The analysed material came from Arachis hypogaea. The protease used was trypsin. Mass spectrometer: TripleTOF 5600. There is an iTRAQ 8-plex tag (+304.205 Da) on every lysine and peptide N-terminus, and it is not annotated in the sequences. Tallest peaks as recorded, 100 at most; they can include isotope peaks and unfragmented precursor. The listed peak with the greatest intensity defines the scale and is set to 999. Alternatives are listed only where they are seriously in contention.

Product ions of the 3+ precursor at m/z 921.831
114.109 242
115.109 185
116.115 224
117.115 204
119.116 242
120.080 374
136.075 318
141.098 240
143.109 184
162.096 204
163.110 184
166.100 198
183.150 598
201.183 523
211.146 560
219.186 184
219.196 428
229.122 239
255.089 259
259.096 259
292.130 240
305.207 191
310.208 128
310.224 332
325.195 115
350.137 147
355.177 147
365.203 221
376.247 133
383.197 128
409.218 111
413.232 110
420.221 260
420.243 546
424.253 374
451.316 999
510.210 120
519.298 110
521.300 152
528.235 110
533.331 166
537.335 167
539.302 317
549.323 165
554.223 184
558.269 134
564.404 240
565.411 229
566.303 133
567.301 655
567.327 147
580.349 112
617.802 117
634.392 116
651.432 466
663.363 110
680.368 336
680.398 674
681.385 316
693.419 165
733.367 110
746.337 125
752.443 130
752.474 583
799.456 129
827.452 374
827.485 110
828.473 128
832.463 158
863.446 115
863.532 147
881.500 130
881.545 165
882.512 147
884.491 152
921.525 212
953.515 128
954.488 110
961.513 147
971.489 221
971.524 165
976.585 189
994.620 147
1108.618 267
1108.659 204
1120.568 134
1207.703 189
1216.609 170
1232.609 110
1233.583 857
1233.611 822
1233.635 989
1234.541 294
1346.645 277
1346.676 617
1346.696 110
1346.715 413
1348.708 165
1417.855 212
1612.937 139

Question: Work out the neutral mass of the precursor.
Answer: Using (m/z − 1.00728) × 3, the mass is 2762.471 Da.

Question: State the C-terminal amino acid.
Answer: K, that is, lysine.

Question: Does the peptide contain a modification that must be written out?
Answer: No, there is none to report.

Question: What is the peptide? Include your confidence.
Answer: DFLFGSFDIPLVNLETSLK
Confidence: very strong

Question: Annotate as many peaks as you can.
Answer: 451.316 is y1, 1233.611 is b8, 680.398 is b3, 567.301 is b2, 752.474 is y4, 420.243 is b1, 651.432 is y3, 827.452 is b4, 539.302 is a2, 114.109 is tag reporter, 119.116 is tag reporter, 292.130 is int FGS, 564.404 is y2, 116.115 is tag reporter, 1417.855 is y10, 117.115 is tag reporter, 1108.659 is y7, 1207.703 is y8, 976.585 is y6-H2O, 115.109 is tag reporter, 971.524 is b6, 884.491 is b5, 350.137 is int SFD, 863.532 is y5-H2O, 994.620 is y6, 953.515 is b6-H2O, 1346.696 is b9

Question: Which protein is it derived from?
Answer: Coatomer subunit gamma (Ahy_A03g016545, A0A445E3K4), residues 1436 to 1454; it is shared, with other genes numbering 1.